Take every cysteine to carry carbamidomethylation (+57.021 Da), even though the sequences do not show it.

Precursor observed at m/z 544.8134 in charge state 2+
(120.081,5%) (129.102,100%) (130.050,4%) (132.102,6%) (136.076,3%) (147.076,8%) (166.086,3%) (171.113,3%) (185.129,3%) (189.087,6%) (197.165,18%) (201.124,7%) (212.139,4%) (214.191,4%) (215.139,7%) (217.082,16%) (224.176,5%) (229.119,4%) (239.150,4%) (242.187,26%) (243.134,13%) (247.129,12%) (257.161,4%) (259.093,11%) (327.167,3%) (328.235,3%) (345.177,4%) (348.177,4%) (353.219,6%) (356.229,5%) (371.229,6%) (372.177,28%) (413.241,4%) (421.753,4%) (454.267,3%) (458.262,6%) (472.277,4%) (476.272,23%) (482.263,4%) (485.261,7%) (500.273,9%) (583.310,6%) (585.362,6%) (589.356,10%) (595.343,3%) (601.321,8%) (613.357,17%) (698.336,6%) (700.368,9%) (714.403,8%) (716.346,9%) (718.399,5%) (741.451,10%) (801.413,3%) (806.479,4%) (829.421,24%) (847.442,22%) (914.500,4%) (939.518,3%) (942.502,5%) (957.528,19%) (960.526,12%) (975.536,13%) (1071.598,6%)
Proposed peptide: KLEELKTDL
Confidence: 0.99
Competing matches: n/a
PTMs: none; Monoisotopic mass: 1087.6125 Da; Cleavages seen: 8 of 8; Source protein: Lysosome-Related Organelle protein (lro-1, Q23179); Termini: one end was not made by the enzyme; Order not shown by the fragments: none
Assigned peaks: y1 at 132.102 | int TD-CO at 189.087 | a2 at 214.191 | int LE-CO at 215.139 | int TD at 217.082 | b2-H2O at 224.176 | y2-H2O at 229.119 | b2 at 242.187 | int LE at 243.134 | y2 at 247.129 | int EE at 259.093 | int KTD-H2O at 327.167 | int KTD at 345.177 | y3 at 348.177 | b3-H2O at 353.219 | b3 at 371.229 | int LEE at 372.177 | b7-NH3++ at 413.241 | b7++ at 421.753 | y4-H2O at 458.262 | a4 at 472.277 | y4 at 476.272 | b4-H2O at 482.263 | int LEEL at 485.261 | b4 at 500.273 | a5 at 585.362 | y5 at 589.356 | b5-H2O at 595.343 | b5 at 613.357 | y6 at 718.399 | b6 at 741.451 | y7 at 847.442 | b8-H2O at 939.518 | b8 at 957.528 | y8 at 960.526

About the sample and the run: Organism of origin: Caenorhabditis elegans. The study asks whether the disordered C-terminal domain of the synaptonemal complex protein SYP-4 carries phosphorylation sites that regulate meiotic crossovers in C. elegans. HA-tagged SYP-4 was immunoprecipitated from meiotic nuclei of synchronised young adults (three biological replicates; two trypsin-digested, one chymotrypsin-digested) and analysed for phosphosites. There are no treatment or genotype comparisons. The sample: strain: syp-4::ha(ie29); gfp::cosa-1(meIs8); genotype: HA-tagged SYP-4, GFP-tagged COSA-1; material: meiotic nuclei from germline; time: young adult (48 hours after L1); medium: peptone-enriched nematode growth medium with E. coli OP50; treatment: bait: anti-HA antibody (SYP-4::HA); extract: anti-HA immunoprecipitation, in-gel digestion. Proteins were digested with chymotrypsin.